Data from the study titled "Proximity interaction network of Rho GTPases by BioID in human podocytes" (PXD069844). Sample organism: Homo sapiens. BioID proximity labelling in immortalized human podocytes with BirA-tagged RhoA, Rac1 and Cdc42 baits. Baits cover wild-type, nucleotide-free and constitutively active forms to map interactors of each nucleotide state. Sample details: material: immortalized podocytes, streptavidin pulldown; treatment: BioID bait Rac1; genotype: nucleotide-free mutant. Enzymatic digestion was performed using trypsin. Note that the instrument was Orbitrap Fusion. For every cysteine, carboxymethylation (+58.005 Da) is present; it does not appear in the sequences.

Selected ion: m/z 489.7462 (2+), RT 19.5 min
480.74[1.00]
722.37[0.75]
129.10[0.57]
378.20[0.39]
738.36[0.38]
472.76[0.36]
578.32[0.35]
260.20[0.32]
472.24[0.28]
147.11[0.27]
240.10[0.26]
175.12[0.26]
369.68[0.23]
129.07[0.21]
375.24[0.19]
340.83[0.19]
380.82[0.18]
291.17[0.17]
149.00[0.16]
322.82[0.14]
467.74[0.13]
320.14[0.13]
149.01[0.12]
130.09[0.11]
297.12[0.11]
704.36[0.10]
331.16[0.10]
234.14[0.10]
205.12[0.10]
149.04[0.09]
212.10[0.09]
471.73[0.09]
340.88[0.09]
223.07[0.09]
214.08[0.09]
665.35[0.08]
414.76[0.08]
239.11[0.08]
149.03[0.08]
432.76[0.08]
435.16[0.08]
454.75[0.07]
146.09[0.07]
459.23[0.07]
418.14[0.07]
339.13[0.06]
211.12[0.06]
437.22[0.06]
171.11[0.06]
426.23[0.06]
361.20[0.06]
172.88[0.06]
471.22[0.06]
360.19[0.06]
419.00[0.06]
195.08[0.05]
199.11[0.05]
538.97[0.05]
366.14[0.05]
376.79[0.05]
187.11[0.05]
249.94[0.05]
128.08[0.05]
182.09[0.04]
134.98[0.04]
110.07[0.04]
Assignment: QQGSSLSGSK
Confidence: near certain
Runners-up: none found
Mods: none
Elemental formula: C38H67N13O17
Precursor error: +0.1 ppm
Share of listed intensity explained: 44%
Backbone bonds with an ion: 7 of 9
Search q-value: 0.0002
Neutral mass: 977.478 Da
Matched peaks:
  480.74 p-18(2+)
  722.37 y8
  129.10 y1-18
  378.20 y4
  578.32 y6
  147.11 y1
  240.10 b2-17
  291.17 y3
  130.09 y1-17
  297.12 b3-17
  704.36 y8-18
  234.14 y2
  665.35 y7
  239.11 b2-18
  360.19 y4-18